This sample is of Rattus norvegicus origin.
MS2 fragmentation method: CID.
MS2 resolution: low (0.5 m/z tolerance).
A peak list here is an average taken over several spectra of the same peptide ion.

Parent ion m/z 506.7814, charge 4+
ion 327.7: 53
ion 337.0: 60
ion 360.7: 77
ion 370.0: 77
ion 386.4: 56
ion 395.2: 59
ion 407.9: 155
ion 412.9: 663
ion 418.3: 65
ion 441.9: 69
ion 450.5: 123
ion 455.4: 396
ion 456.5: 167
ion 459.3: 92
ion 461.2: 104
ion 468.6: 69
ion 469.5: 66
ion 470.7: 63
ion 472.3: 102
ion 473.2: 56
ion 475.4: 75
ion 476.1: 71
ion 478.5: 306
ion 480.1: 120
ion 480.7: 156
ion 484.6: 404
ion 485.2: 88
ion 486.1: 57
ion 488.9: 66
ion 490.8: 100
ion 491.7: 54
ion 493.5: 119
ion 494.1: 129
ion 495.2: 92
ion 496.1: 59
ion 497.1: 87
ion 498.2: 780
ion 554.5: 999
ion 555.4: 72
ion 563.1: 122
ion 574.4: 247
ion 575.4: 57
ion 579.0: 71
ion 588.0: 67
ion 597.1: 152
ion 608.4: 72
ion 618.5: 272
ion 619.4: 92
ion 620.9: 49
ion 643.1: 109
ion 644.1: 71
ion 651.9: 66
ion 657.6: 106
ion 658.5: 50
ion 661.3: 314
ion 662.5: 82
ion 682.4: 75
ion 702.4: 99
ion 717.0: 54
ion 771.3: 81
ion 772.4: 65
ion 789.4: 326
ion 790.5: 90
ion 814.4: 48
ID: AIHQQHVPPVQQSLNSLK (0.99)
Mods: none | Elemental formula: C89H146N28O26 | Calculated monoisotopic mass: 2023.0963 Da
Peak identities:
  407.9 b7 2+
  412.9 b11 3+
  455.4 b12 3+
  459.3 y8 2+
  461.2 y4
  484.6 b13 3+
  554.5 b10 2+
  574.4 y5
  575.4 y5 iso1
  618.5 b11 2+
  661.3 y6
  682.4 b12 2+
  789.4 y7
  790.5 y7 iso1
  814.4 b7